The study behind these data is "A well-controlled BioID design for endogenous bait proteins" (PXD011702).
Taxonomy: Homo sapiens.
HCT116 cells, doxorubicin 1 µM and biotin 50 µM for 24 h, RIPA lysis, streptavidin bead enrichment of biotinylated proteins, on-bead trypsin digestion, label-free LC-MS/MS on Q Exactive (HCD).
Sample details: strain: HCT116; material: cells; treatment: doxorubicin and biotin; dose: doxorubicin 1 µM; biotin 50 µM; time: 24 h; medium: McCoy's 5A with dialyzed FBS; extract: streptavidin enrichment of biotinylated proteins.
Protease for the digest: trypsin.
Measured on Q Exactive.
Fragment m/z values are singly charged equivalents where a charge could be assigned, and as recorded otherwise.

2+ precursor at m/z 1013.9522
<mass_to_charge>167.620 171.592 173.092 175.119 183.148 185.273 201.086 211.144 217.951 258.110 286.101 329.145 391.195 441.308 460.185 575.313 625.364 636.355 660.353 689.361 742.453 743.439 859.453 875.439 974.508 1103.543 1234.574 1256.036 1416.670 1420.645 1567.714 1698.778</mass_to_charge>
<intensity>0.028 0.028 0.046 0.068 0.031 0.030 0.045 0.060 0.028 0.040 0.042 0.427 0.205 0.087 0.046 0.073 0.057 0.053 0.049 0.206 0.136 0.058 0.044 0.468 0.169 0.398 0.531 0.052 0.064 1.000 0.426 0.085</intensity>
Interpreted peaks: y12 (1420.645), y10 (1234.574), y7 (875.439), b3 (329.145), y13 (1567.714), y9 (1103.543), y6 (689.361), y3 (391.195), y8 (974.508), y14 (1698.778), y5 (575.313), y1 (175.119), b4 (460.185), a2 (173.092), b2 (201.086), int. EQ (258.110)
Top candidate: AEQMFGEMEVWNAISER
Posterior probability: 99%
Modified residues: none
Formula: C87H131N23O29S2
Theoretical neutral mass: 2025.8924 Da
Share of listed intensity explained: 83%
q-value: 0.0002
Protein match: Pre-mRNA-processing factor 40 homolog A (PRPF40A, O75400)
Position in protein: 486-502
Species: Homo sapiens
Precursor neutral mass: 2025.890 Da